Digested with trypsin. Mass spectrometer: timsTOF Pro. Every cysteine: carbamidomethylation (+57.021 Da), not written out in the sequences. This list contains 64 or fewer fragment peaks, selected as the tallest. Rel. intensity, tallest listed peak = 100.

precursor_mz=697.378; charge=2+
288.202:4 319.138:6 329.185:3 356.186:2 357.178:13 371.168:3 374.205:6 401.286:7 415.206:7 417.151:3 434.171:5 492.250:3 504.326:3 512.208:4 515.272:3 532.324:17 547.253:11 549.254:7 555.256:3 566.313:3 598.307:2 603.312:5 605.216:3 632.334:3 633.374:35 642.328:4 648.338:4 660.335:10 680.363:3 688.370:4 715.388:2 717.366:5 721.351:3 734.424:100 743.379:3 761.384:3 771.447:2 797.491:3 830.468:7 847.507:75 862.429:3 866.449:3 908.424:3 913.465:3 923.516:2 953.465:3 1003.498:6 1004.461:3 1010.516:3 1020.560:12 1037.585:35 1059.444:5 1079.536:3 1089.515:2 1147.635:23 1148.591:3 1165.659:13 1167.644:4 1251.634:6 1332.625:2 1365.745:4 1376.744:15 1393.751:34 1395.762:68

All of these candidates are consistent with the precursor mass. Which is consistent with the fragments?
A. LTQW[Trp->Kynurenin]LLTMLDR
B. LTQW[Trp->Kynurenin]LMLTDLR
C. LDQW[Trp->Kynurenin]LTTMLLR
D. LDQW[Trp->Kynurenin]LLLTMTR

C; LDQW[Trp->Kynurenin]LTTMLLR. Matched b and y ions stand at 0 for A, 1 for B, 13 for C and 7 for D.

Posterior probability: 0.90
Peak identities: 288.202 is y2+, 401.286 is y3+, 532.324 is y4+, 633.374 is y5+, 734.424 is y6+, 847.507 is y7+, 1037.585 is y8+, 1165.659 is y9+, 357.178 is b3+, 547.253 is b4+, 660.335 is b5+, 761.384 is b6+, 862.429 is b7+, 830.468 is y7-NH3+, 1020.560 is y8-NH3+, 1147.635 is y9-H2O+, 632.334 is y10-NH3++, 642.328 is b5-H2O+, 743.379 is b6-H2O+, 1089.515 is b9-NH3+, 329.185 is a3+, 688.370 is precursor-H2O++, 1393.751 is precursor+, 319.138 is internal QW[Trp->Kynurenin]